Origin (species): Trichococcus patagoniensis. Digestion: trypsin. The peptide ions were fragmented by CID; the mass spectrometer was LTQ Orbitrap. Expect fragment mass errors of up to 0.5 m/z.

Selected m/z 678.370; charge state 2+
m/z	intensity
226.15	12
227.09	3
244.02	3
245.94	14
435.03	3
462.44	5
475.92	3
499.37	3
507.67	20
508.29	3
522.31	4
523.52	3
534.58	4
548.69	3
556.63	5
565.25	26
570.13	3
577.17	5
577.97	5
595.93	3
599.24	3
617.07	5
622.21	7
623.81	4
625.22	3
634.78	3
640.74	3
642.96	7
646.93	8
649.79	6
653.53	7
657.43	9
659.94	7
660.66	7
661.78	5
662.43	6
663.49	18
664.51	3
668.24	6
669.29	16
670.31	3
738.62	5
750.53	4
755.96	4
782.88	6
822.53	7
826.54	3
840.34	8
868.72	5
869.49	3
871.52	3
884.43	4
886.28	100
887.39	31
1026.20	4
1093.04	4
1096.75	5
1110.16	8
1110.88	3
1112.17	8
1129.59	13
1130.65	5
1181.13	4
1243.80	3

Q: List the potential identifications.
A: LIDKPNGGVSEAR
Assignment confidence: secure, 99%

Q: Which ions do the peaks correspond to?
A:
y_2	245.94
y_10^2+	507.67
y_11^2+	565.25
b_6-18	663.49
b_6-18 13C	664.51
precursor-18^2+	669.29
y_9	886.28
y_9 13C	887.39
b_11	1110.16
y_11	1129.59
y_11 13C	1130.65

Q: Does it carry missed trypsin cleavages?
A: None.

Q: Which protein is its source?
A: Glycosyl transferase family 2 (C8U37_102137, A0A2T5IQD4), residues 62 to 74.

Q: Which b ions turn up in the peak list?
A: b11.